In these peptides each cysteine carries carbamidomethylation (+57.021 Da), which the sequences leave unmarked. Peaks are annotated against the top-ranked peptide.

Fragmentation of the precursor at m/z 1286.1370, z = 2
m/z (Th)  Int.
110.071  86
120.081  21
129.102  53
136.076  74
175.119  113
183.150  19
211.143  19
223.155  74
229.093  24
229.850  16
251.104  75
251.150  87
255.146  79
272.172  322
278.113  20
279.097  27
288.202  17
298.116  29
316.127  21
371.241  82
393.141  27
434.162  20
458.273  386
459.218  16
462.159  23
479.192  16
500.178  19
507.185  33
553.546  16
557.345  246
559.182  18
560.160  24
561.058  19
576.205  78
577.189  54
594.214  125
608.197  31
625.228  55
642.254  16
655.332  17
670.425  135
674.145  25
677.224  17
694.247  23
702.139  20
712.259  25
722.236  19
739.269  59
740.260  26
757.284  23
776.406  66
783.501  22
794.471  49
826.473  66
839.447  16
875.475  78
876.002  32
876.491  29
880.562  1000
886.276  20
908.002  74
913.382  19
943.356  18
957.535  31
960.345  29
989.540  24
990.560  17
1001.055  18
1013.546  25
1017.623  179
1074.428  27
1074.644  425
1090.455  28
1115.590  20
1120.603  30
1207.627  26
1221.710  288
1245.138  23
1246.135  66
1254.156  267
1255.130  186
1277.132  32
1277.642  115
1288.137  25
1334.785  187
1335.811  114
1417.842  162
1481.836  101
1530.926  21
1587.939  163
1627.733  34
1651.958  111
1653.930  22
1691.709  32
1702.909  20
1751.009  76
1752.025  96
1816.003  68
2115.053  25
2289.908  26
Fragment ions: 880.56 y8 | 1074.64 y10 | 458.27 y4 | 272.17 y2 | 1221.71 y11 | 557.35 y5 | 1334.79 y12 | 1017.62 y9 | 1587.94 y15-CH4SO | 1417.84 y13-CH4SO | 670.43 y6 | 594.21 b5 | 1277.64 precursor-NH3 2+ | 175.12 y1 | 1651.96 y15 | 1481.84 y13 | 1752.03 y16-CH4SO isotope | 110.07 immonium H | 371.24 y3 | 255.15 y2-NH3 | 576.21 b5-H2O | 1751.01 y16-CH4SO | 251.10 a2 | 136.08 immonium Y | 908.00 y16 2+ | 826.47 y15 2+ | 739.27 b6-H2O | 577.19 b5-NH3 | 794.47 y15-CH4SO 2+ | 507.19 b4 | 1277.13 precursor-H2O 2+ | 1691.71 b14 | 876.00 y16-CH4SO 2+ | 957.54 y17-CH4SO 2+ | 960.35 b8-NH3 | 298.12 internal NNS-H2O | 1090.46 b9 | 393.14 b3 | 279.10 b2 | 740.26 b6-NH3 | 229.09 internal NN | 989.54 y17 2+ | 757.28 b6 | 783.50 y7 | 1530.93 y14-CH4SO | 316.13 internal NNS | 120.08 immonium F | 278.11 internal YN | 211.14 internal PL | 183.15 internal PL-CO | 479.19 a4
Top hit: DYNNSYYGLM[Oxidation]LFGHPLLVSVPR
ID confidence: secure, 99%
Could also be: none in contention
Calculated mass: 2570.2628 Da; Cleavages seen: 19 of 21; Protein: Ubiquitin carboxyl-terminal hydrolase 11 (USP11, P51784); Taxon: Homo sapiens

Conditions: Organism(s): Homo sapiens. The protease here was trypsin. Fragmentation: HCD.